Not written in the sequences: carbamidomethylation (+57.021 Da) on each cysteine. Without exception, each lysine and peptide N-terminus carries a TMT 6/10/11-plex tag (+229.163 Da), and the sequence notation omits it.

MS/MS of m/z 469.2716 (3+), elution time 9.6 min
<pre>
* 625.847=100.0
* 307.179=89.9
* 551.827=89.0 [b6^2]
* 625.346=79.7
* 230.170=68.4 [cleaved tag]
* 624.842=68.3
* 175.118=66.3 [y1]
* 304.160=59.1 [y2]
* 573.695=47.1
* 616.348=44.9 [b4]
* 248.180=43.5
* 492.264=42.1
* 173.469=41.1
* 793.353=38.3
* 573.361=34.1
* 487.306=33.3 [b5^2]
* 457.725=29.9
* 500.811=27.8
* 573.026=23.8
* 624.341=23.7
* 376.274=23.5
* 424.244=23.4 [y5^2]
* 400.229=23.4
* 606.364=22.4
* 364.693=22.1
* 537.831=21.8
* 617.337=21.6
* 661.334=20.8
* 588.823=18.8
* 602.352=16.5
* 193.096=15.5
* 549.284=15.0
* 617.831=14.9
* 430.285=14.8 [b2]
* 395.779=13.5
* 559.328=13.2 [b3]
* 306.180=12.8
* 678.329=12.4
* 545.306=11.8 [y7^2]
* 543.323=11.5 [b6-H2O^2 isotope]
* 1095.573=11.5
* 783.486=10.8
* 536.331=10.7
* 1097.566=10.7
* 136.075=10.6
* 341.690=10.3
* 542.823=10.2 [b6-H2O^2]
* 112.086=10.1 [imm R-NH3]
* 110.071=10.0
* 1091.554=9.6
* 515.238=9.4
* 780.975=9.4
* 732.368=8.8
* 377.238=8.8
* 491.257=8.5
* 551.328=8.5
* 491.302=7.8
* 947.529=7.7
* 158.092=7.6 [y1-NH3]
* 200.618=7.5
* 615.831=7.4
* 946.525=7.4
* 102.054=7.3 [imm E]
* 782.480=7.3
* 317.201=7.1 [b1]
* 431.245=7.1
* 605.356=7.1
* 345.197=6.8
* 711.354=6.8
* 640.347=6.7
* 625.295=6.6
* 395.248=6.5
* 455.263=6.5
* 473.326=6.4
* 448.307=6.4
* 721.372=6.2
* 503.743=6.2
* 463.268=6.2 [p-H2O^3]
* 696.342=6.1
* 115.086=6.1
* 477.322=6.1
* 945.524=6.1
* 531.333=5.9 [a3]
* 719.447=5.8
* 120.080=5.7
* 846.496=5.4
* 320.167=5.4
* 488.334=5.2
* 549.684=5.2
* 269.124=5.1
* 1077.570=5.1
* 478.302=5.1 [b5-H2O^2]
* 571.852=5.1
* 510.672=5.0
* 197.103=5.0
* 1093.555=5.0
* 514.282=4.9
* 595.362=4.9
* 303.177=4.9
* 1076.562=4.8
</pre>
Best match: SLEGKEER
Probability correct: 99%
Mods: only the fixed ones
Molecular formula: C54[13C]8H106N14[15N]2O20
Calculated mass: 1404.7978 Da
Cleavages seen: 7 of 7
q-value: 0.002
Protein match: Mitochondrial import inner membrane translocase subunit TIM54 (CTHT_0034980, G0S6N2)
Position in protein: 156-163
Order not shown by the fragments: none

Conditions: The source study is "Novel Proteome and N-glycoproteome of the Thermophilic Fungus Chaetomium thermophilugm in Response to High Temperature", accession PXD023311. Origin (species): Thermochaetoides thermophila. Experimental condition: strain: CGMCC 3.17990; material: mycelium; medium: CCM medium; time: 3 days growth; temperature: 30, 50 and 55 °C mixed in one TMT set; fraction: 8. Proteolysis was carried out with trypsin. Acquisition: HCD on Q Exactive Plus.